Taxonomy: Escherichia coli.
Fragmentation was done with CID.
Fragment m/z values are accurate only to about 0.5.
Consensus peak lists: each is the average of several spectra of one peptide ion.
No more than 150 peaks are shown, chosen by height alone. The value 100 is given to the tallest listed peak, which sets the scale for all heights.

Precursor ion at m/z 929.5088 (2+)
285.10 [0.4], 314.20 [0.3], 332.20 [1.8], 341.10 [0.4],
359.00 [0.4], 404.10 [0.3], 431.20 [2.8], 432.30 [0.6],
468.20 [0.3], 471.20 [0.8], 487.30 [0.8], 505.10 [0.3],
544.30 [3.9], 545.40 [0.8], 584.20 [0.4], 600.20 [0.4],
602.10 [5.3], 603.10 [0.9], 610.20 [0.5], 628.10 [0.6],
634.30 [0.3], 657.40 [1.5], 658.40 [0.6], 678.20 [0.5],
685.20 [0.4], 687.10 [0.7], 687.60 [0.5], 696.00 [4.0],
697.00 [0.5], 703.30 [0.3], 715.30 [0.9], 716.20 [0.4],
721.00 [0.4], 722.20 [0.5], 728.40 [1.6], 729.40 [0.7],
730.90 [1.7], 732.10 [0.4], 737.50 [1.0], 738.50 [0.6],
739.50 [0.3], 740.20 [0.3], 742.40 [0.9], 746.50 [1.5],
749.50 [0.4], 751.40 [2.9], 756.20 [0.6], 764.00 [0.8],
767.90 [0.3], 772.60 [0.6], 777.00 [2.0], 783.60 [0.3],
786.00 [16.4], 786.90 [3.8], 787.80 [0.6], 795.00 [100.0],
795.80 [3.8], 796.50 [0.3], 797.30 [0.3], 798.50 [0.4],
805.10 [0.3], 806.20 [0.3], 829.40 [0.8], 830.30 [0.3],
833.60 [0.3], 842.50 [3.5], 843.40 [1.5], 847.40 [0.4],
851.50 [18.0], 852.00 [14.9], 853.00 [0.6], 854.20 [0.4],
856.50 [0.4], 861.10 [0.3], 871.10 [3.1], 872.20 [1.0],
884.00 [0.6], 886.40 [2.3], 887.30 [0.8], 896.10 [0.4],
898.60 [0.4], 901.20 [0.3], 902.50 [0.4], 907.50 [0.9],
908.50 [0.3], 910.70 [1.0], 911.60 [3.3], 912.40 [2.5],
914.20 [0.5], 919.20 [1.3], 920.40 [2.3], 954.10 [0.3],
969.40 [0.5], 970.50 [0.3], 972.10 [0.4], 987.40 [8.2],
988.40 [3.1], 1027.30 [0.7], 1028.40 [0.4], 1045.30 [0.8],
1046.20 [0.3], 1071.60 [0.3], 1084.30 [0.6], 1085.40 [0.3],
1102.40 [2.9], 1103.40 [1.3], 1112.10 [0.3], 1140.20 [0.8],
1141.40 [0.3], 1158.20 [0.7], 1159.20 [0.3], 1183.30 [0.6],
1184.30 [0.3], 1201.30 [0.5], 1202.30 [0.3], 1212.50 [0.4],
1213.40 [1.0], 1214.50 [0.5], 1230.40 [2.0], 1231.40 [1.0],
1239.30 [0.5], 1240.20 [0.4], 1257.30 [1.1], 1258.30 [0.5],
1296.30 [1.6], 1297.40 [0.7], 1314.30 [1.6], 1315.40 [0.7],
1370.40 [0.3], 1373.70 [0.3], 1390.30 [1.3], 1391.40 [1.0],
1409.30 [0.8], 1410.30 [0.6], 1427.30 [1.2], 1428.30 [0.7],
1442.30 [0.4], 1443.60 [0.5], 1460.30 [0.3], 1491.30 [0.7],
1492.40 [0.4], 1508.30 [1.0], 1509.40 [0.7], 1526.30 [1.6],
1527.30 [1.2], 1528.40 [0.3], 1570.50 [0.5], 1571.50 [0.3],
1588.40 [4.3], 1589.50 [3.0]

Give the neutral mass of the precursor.
First m/z − 1.00728, then × 2: 1857.003 Da.

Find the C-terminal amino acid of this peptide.
Lysine (K)

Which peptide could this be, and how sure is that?
GVLPTC(cam)QDTGTAIIVGKK (confidence 0.99)

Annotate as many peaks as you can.
795.00 is y15^2, 851.50 is y16^2, 786.00 is y15-H2O^2, 987.40 is y10, 1588.40 is y15, 696.00 is y13^2, 544.30 is y5, 842.50 is y16-H2O^2, 988.40 is y10 13C, 871.10 is b8, 1589.50 is y15 13C, 431.20 is y4, 886.40 is y9, 920.40 is prec-H2O^2, 872.20 is b8 13C, 545.40 is y5 13C, 887.30 is y9 13C, 432.30 is y4 13C

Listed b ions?
b8.